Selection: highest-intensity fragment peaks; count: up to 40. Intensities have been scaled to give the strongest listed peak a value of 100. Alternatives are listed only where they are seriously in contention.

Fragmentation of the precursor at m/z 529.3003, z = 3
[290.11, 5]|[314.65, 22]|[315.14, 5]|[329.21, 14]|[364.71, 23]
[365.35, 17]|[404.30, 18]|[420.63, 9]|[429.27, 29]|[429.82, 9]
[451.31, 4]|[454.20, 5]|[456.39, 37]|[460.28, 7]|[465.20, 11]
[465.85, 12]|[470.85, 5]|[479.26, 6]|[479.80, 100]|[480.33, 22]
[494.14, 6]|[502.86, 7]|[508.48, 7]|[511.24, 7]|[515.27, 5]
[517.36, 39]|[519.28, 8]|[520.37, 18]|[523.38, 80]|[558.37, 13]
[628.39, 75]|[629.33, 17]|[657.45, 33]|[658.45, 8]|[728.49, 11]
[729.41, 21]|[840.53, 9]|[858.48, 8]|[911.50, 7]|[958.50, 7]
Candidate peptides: {"(+304.21)-VPGVAETPAGLDR": "99%"}
Mods: a TMTpro tag on the N-terminus
Calculated mass: 1584.8796 Da
Measured neutral mass: 1584.879 Da
Order not fixed by the main ion series: P2-G3, P8-A9, G10-L11, D12-R13
Explained peaks:
[290.11, 5] (y2)|[314.65, 22] (y6(2+))|[315.14, 5] (n/a)|[329.21, 14] (b4(2+))|[364.71, 23] (n/a)
[365.35, 17] (y7(2+))|[404.30, 18] (b1)|[420.63, 9] (n/a)|[429.27, 29] (b6(2+))|[429.82, 9] (n/a)
[451.31, 4] (n/a)|[454.20, 5] (n/a)|[456.39, 37] (y9-H2O(2+))|[460.28, 7] (y4)|[465.20, 11] (y9(2+))
[465.85, 12] (n/a)|[470.85, 5] (b7-H2O(2+))|[479.26, 6] (n/a)|[479.80, 100] (b7(2+))|[480.33, 22] (n/a)
[494.14, 6] (n/a)|[502.86, 7] (n/a)|[508.48, 7] (n/a)|[511.24, 7] (n/a)|[515.27, 5] (n/a)
[517.36, 39] (n/a)|[519.28, 8] (b8-H2O(2+))|[520.37, 18] (n/a)|[523.38, 80] (parent-H2O(3+))|[558.37, 13] (b3)
[628.39, 75] (y6)|[629.33, 17] (y6 isotope)|[657.45, 33] (b4)|[658.45, 8] (b4 isotope)|[728.49, 11] (b5)
[729.41, 21] (y7)|[840.53, 9] (n/a)|[858.48, 8] (y8)|[911.50, 7] (y9-H2O)|[958.50, 7] (b7)

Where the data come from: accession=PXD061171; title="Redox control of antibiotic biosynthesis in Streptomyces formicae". Species sampled: Streptomyces formicae. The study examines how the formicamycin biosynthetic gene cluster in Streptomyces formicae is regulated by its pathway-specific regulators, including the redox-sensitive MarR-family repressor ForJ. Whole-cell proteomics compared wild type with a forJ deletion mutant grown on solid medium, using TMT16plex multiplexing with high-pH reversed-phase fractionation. The sample: material: whole-cell biomass; medium: SFM agar; time: 5 days growth. The peptides result from digestion with trypsin. The measurements used Orbitrap Eclipse as the mass spectrometer and CID for fragmentation. MS2 resolution: low (0.5 m/z tolerance).